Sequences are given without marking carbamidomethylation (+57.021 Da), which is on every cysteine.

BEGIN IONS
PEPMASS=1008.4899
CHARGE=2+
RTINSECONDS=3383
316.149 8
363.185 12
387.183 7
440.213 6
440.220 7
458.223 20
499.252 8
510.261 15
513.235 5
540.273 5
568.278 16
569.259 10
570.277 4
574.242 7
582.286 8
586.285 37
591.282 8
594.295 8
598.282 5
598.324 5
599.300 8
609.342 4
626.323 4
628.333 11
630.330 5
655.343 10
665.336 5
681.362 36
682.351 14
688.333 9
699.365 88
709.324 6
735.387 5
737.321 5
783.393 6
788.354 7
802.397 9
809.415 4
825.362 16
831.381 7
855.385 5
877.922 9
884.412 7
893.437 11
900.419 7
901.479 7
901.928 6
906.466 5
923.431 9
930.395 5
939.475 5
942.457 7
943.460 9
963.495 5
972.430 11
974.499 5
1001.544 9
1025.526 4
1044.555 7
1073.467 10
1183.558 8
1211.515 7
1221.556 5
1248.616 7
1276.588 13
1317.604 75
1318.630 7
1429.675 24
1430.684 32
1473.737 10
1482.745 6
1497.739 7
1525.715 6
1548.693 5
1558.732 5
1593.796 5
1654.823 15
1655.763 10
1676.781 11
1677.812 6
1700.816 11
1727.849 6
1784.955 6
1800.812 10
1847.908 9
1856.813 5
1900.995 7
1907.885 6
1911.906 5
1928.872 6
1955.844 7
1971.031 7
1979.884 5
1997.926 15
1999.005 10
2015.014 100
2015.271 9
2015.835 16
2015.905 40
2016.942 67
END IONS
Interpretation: TVDAAQLPFTFGEEFTKD
Reliability: very strong, 99%
Could also be: none found
Modifications: none; Elemental formula: C92H134N20O31; Theoretical neutral mass: 2014.9524 Da; Precursor error: +6.4 ppm; Matched intensity: 36%; Backbone bonds with an ion: 11 of 17; Measured neutral mass: 2014.965 Da; Cleavage: one end was not made by the enzyme
What each peak is:
y3	363.185
y4	510.261
y7	825.362
y8	972.430
y9	1073.467
y11	1317.604
y12	1430.684
y13	1558.732
y15	1700.816
b3	316.149
b4	387.183
b5	458.223
b6	586.285
b7	699.365
b10	1044.555
b12	1248.616
b5-H2O	440.213
b6-H2O	568.278
b6-NH3	569.259
b7-H2O	681.362
b7-NH3	682.351

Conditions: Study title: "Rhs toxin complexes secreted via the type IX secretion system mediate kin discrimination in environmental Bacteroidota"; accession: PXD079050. Species of origin: Chryseobacterium nematophagum. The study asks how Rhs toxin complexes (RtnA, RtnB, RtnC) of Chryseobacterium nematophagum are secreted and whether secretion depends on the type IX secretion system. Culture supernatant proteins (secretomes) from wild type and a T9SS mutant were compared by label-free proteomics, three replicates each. Sample conditions: material: culture supernatant (secreted proteins); time: overnight culture; extract: TCA precipitation. Digested with trypsin. Instrument of acquisition: timsTOF HT.